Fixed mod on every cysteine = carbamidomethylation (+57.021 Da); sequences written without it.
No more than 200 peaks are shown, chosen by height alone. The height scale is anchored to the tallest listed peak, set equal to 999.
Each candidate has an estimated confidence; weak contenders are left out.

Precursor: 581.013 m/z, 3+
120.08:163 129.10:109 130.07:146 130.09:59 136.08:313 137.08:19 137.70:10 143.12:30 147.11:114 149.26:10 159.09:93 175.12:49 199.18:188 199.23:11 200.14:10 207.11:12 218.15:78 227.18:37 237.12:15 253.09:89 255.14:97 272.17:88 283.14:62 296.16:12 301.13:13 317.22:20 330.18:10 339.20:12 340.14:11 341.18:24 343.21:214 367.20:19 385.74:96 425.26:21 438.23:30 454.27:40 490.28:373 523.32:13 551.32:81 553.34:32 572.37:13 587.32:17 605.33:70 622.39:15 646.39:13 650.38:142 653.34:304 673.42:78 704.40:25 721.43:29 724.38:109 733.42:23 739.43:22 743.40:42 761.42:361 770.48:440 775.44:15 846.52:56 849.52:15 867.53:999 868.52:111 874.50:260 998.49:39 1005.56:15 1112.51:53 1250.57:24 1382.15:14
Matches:
- KFTVEVGIPPTAALVAK, confident, 99%
Chemical formula: C82H137N19O22 | Calculated monoisotopic mass: 1740.0186 Da | Cleavages seen: 10 of 16 | From protein: Large ribosomal subunit protein uL11 (rpl11p, A0A060HVY1) | Position in protein: 64-80 | Taxon: Nitrososphaera viennensis | Neutral mass: 1740.017 Da | Order not fixed by the main ion series: K1-E5, A12-L14
Peak assignments: {"120.08": "imm F", "129.10": "y1-H2O", "130.09": "y1-NH3", "147.11": "y1", "218.15": "y2", "296.16": "int. PPT", "317.22": "y3", "341.18": "int. PTAA", "367.20": "int. PPTA", "385.74": "y8^2", "425.26": "y9-H2O^2", "438.23": "int. PPTAA", "454.27": "int. PTAAL", "551.32": "int. PPTAAL", "553.34": "int. PTAALV", "572.37": "y6", "587.32": "b5-H2O", "605.33": "b5", "673.42": "y7", "704.40": "b6", "733.42": "a7", "761.42": "b7", "770.48": "y8", "849.52": "y9-H2O", "867.53": "y9", "874.50": "b8"}

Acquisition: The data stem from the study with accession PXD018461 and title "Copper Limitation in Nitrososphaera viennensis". The specimen is from Nitrososphaera viennensis EN76. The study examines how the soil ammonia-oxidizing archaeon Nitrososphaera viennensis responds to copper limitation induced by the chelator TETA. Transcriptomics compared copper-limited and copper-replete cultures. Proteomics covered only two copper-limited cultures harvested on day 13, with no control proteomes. Sample details: strain: EN76; material: cells; treatment: copper limitation (TETA chelator); time: 13 days; extract: TRIzol protein extract. The digestion used trypsin. Acquisition instrument: Q Exactive Plus. The software merged each recognised isotope cluster into one peak at charge 1.